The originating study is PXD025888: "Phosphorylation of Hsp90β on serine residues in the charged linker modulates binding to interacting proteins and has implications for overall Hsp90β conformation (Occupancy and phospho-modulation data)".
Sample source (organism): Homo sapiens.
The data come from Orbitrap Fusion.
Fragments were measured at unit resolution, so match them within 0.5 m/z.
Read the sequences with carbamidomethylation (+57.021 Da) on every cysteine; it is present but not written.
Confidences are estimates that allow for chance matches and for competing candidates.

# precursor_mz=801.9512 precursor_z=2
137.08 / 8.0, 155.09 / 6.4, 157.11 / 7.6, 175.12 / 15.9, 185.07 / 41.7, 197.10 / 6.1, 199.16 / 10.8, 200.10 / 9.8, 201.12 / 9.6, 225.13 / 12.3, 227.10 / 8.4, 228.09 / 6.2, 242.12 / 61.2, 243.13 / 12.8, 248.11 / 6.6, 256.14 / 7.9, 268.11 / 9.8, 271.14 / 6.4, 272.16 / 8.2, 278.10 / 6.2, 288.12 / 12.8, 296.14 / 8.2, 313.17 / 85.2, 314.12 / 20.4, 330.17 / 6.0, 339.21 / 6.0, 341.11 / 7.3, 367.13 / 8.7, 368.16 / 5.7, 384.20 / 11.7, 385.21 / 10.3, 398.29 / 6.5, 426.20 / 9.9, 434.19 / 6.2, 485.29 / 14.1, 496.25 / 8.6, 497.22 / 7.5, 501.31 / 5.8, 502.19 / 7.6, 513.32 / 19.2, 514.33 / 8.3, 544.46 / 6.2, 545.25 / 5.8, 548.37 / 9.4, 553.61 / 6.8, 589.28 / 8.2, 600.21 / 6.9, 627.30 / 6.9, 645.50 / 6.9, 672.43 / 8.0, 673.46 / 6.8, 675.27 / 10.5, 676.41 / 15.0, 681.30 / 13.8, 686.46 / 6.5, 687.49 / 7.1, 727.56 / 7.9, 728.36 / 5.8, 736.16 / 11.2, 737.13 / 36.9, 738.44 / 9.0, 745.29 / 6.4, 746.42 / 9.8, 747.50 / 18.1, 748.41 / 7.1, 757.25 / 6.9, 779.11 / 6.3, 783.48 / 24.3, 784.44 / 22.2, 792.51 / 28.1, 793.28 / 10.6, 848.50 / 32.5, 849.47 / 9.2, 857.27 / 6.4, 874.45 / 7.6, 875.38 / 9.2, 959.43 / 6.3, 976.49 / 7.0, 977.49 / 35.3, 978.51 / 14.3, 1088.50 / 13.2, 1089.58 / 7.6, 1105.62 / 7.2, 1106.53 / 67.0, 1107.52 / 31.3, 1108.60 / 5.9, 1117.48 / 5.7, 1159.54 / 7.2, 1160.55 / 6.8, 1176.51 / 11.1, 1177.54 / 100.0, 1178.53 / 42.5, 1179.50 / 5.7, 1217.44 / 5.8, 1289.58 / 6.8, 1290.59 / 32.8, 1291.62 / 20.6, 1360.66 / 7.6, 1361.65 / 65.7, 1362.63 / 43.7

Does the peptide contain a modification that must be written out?
Yes, the peptide is modified: a heavy SILAC label on K13 and a heavy SILAC label on R14.

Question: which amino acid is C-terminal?
Arginine [R].

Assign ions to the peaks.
{"y1": 185.07, "b2-NH3": 225.13, "b2": 242.12, "b3-NH3": 296.14, "b3": 313.17, "a4": 398.29, "b4": 426.20, "y3": 434.19, "b5": 497.22, "y4": 548.37, "y10²⁺": 589.28, "y5": 676.41, "y12²⁺": 681.30, "y6": 747.50, "y6 13C": 748.41, "y7": 848.50, "y7 13C": 849.47, "y8-H2O": 959.43, "y8": 977.49, "y8 13C": 978.51, "y9-H2O": 1088.50, "y9": 1106.53, "y9 13C": 1107.52, "y10-H2O": 1159.54, "y10": 1177.54, "y10 13C": 1178.53, "y11": 1290.59, "y11 13C": 1291.62, "y12": 1361.65, "y12 13C": 1362.63}

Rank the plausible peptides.
  IQALAEETAQNLK[+8.0142]R[+10.0083] (prob. 99%)

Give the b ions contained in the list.
b2, b3, b4 and b5.